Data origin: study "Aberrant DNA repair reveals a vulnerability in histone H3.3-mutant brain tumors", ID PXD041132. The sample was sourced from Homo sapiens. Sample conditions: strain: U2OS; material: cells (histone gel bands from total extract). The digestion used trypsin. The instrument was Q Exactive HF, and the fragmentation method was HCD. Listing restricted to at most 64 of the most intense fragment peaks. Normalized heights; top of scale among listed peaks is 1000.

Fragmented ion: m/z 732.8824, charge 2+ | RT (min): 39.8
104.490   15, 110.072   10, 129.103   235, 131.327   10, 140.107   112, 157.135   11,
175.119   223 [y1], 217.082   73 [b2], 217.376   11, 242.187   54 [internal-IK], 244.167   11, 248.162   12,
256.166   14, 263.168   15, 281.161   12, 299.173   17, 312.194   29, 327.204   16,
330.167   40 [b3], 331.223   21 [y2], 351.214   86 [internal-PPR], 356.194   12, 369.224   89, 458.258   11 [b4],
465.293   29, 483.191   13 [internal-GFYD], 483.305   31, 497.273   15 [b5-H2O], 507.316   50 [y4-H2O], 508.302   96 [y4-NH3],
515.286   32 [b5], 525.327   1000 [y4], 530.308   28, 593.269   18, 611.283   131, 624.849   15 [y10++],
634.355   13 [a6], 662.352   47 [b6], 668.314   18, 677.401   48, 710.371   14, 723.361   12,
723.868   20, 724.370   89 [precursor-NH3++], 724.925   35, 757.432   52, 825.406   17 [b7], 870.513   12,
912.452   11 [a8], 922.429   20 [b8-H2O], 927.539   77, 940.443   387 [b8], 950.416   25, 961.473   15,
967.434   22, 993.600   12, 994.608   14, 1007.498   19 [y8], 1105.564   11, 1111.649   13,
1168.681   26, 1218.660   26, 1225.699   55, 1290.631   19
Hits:
#1 SEIKGFYDPPRR [firm]
Molecular formula: C66H101N19O19
Precursor error: -1.3 ppm
Matched intensity: 63%
Bonds covered: 9 of 11
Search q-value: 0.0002
Protein: Heterogeneous nuclear ribonucleoprotein H3 (HNRNPH3, P31942)
Precursor neutral mass: 1463.750 Da